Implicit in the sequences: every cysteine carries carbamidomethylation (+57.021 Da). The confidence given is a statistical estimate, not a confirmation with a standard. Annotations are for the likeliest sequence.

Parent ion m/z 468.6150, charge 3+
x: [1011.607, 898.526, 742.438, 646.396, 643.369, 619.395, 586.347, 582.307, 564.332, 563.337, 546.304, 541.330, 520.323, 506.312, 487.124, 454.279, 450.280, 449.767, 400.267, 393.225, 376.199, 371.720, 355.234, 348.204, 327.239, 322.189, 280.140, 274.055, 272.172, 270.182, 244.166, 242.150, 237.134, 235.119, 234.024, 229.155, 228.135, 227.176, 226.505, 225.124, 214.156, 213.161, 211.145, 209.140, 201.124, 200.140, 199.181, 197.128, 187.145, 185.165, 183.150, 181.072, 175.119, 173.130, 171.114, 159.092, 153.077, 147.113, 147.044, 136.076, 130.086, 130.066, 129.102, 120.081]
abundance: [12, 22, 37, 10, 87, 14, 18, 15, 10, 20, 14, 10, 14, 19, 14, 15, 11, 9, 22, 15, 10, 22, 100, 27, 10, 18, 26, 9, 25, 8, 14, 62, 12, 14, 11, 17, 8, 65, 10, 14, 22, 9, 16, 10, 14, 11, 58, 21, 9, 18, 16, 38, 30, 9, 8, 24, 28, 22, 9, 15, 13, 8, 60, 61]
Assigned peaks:
153.077	a1
159.092	Imm-W
175.119	y1
181.072	b1
270.182	internal LGV
272.172	y2
280.140	b2
322.189	y5++
371.720	y6++
393.225	b3
400.267	y3
449.767	y8++
506.312	b4
563.337	b5
586.347	y4
643.369	y5
742.438	y6
898.526	y8
1011.607	y9
Shortlist: {"[Carbamyl]-HVILGVVGWKPR": "highly likely"}
Mods: carbamylation on the N-terminus
Chemical formula: C66H106N20O14
Intensity explained: 34%
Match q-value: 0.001

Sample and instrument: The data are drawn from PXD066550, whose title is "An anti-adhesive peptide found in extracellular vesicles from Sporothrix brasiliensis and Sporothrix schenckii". Source organism: Sporothrix sp. The protease used was trypsin. Fragmentation was carried out by HCD, with Orbitrap Exploris 480 as the instrument.